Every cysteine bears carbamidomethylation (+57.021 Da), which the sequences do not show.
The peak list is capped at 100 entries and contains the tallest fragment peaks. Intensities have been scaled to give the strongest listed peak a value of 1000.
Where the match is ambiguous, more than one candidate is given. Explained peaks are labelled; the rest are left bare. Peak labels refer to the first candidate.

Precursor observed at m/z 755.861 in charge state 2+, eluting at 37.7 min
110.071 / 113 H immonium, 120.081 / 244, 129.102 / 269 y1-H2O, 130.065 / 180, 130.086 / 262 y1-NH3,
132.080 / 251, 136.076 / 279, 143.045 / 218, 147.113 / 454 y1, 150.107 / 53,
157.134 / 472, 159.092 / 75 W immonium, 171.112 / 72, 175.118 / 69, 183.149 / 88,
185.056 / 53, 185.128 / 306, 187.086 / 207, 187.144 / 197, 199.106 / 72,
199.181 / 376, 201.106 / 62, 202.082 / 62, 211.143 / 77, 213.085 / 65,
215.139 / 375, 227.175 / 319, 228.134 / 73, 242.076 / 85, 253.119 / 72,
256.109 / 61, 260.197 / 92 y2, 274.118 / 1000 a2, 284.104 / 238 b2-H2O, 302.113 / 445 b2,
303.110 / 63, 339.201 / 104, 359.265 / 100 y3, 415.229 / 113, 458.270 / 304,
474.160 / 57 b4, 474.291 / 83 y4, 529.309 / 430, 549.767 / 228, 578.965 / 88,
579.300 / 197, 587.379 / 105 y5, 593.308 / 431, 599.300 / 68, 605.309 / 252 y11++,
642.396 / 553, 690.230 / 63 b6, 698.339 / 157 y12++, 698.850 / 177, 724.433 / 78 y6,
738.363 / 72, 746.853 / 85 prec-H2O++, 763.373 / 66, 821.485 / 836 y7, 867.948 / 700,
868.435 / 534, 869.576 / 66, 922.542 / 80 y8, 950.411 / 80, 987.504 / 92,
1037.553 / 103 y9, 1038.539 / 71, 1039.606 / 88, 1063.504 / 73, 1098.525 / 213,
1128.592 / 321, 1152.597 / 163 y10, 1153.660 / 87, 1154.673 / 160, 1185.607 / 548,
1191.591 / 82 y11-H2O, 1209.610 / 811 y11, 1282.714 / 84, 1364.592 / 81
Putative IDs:
1. DWGDDTPHLDVLK | very strong
PTMs: none
Share of listed intensity explained: 36%
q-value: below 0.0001
Source protein: 40S ribosomal protein S12 (NEZAVI_LOCUS9697, A0A9P0HEM0)
Location: 115-127
Measured neutral mass: 1509.707 Da

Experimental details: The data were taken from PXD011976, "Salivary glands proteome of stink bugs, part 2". The sample was obtained from Nezara viridula. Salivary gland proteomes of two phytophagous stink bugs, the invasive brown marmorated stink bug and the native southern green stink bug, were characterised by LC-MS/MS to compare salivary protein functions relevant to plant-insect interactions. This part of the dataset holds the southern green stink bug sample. Proteins were proteolysed with trypsin. The instrument used was Q Exactive Plus.